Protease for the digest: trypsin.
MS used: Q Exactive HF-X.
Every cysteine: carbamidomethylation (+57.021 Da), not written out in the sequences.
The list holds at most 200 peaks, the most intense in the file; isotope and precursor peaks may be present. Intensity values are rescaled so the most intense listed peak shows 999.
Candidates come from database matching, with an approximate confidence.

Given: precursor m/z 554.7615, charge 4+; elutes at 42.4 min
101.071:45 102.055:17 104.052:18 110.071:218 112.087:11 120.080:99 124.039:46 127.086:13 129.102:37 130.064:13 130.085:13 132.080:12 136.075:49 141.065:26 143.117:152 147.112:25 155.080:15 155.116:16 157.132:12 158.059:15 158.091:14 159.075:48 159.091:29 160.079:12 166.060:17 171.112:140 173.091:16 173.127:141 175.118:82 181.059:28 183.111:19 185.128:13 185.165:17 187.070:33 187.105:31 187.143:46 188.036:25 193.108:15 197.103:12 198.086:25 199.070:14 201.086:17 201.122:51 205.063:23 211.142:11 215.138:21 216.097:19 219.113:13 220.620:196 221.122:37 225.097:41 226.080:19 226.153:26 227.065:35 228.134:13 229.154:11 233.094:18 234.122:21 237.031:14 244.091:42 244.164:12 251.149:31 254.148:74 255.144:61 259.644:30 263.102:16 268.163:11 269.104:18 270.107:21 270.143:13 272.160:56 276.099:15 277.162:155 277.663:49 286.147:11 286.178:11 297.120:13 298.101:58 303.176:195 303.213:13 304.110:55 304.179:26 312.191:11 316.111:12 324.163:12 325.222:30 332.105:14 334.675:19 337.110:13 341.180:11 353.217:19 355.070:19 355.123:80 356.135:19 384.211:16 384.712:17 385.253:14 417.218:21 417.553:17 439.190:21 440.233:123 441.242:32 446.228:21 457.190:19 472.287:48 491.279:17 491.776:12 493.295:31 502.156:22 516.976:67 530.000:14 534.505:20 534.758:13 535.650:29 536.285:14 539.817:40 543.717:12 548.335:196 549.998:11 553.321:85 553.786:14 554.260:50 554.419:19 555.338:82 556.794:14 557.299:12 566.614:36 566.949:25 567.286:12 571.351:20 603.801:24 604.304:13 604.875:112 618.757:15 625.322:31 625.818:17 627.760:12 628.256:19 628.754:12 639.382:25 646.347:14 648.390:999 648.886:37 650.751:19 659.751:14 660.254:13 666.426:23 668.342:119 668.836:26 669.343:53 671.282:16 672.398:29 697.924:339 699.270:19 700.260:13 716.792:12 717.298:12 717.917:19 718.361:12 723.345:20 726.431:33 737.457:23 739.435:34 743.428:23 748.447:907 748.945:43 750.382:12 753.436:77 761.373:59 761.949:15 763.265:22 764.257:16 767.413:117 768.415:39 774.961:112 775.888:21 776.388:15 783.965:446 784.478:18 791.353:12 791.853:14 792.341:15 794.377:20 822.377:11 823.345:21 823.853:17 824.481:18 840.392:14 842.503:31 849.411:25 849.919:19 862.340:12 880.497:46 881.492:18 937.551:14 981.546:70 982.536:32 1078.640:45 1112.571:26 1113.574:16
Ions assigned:
101.071  a1
104.052  immonium M
110.071  immonium H
112.087  immonium R-NH3
120.080  immonium F
158.091  y1-NH3
175.118  y1
216.097  a2
220.620  y4(2+)
221.122  y4(2+) M+1
226.080  b2-H2O
227.065  b2-NH3
244.091  b2
276.099  int AGM[Oxidation]
277.162  y5(2+)
277.663  y5(2+) M+1
286.147  y3-NH3
297.120  b3-H2O
298.101  b3-NH3
303.176  y3
304.179  y3 M+1
324.163  int VSH
334.675  y6(2+)
355.123  b4-NH3
356.135  int SHM
384.211  y7(2+)
417.218  y11(3+)
417.553  y11(3+) M+1
439.190  int DVSH
440.233  y4
446.228  y12(3+)
491.279  y9(2+)
491.776  y9(2+) M+1
502.156  b5-NH3
536.285  y5-NH3
543.717  b10-H2O(2+)
556.794  y10(2+)
557.299  y10(2+) M+1
566.614  y15(3+)
566.949  y15(3+) M+1
567.286  y15(3+) M+2
625.322  y11(2+)
625.818  y11(2+) M+1
659.751  b12-H2O(2+)
660.254  b12-H2O(2+) M+1
668.342  y6
669.343  y6 M+1
716.792  b13-NH3(2+)
717.298  b13-NH3(2+) M+1
750.382  y7-NH3
763.265  b7-H2O
764.257  b7-NH3
767.413  y7
768.415  y7 M+1
775.888  y14(2+)
776.388  y14(2+) M+1
823.345  b15-H2O(2+)
823.853  b15-H2O(2+) M+1
849.411  y15(2+)
849.919  y15(2+) M+1
862.340  b8-H2O
880.497  y8
981.546  y9
1112.571  y10
1113.574  y10 M+1
Potential peptides:
1. QDAGM[Oxidation]FDVSHMTIVDLHGAR	99%
Mods: oxidation on M5 | Precursor mass error: +0.8 ppm | Bonds covered: 14 of 19 | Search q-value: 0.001 | Residues whose order the peaks leave open: Q1-D2, A3-M5, D7-V8, G18-A19